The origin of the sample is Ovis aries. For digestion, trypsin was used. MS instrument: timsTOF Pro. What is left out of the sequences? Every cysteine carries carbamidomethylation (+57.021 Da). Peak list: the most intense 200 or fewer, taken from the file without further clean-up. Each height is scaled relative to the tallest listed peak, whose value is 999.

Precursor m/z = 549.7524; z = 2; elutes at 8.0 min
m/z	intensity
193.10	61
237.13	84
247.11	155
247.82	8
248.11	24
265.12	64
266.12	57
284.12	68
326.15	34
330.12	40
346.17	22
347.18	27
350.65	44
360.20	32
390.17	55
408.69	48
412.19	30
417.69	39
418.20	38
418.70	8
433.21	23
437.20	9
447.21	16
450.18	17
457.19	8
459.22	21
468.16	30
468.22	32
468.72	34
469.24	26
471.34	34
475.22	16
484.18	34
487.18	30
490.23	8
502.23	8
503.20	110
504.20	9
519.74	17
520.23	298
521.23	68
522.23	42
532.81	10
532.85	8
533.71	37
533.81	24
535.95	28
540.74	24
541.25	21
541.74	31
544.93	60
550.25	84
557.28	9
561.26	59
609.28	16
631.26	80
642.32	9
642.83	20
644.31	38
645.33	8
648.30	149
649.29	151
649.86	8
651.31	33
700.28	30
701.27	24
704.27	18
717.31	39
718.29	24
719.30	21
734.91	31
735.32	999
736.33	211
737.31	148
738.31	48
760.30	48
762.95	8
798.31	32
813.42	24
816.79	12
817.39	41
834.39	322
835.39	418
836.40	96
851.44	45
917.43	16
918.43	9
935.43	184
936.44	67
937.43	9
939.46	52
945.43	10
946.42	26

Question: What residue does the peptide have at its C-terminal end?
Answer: R = arginine.

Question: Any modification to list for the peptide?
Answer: No reportable modification.

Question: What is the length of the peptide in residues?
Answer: Peptide length = 9 residues.

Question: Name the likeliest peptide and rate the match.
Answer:
1) YTVSQCGQR - 0.99

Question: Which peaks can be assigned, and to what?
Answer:
- 360.20: y3
- 520.23: y4
- 648.30: y5
- 735.32: y6
- 834.39: y7
- 417.69: y7(2+)
- 935.43: y8
- 468.22: y8(2+)
- 265.12: b2
- 503.20: y4-NH3
- 631.26: y5-NH3
- 717.31: y6-H2O
- 718.29: y6-NH3
- 408.69: y7-H2O(2+)
- 917.43: y8-H2O
- 459.22: y8-H2O(2+)
- 247.11: b2-H2O
- 433.21: b4-H2O
- 561.26: b5-H2O
- 237.13: a2
- 540.74: precursor-H2O(2+)
- 248.11: b2-H2O+i
- 418.20: y7(2+)+i
- 418.70: y7(2+)+2i
- 468.72: y8(2+)+i
- 504.20: y4-NH3+i
- 521.23: y4+i
- 541.25: precursor-H2O(2+)+i
- 719.30: y6-NH3+i
- 736.33: y6+i
- 918.43: y8-H2O+i
- 936.44: y8+i

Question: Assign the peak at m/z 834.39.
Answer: m/z 834.39 is labelled y7, which refers to the last 7 residues (VSQCGQR), charge 1+.